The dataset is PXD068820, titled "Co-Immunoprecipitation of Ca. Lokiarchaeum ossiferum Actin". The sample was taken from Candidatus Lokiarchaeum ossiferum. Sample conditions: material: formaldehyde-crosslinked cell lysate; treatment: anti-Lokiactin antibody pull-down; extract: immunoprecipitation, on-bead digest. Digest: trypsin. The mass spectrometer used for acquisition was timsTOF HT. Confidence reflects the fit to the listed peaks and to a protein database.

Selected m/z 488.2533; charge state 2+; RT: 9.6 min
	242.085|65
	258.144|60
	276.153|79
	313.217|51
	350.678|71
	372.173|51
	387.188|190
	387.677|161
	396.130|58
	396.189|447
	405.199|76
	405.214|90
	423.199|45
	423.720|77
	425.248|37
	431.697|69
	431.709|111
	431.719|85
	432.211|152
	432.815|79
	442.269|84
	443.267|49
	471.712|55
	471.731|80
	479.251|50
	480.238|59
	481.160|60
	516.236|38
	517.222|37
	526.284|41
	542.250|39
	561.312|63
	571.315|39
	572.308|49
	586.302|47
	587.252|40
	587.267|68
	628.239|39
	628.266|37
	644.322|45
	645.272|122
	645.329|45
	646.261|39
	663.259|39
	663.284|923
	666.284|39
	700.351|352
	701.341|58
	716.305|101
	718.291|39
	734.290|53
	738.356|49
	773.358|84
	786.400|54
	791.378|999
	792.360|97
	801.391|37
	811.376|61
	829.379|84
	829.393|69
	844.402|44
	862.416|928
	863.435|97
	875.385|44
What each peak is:
276.15 y2
405.20 y3
663.28 y5
791.38 y6
396.19 y6++
862.42 y7
431.71 y7++
313.22 b3
442.27 b4
571.32 b5
700.35 b6
350.68 b6++
829.39 b7
258.14 y2-H2O
387.19 y3-H2O
516.24 y4-H2O
517.22 y4-NH3
645.27 y5-H2O
646.26 y5-NH3
773.36 y6-H2O
387.68 y6-NH3++
844.40 y7-H2O
423.20 y7-NH3++
425.25 b4-NH3
811.38 b7-H2O
479.25 parent-H2O++
Putative IDs:
1. LAKEEEEK (high)
Modified residues: none | Theoretical neutral mass: 974.4920 Da | Mass error: +0.0 ppm | Intensity explained: 69% | Backbone bonds with an ion: 7 of 7 | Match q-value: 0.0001 | Species: Candidatus Lokiarchaeum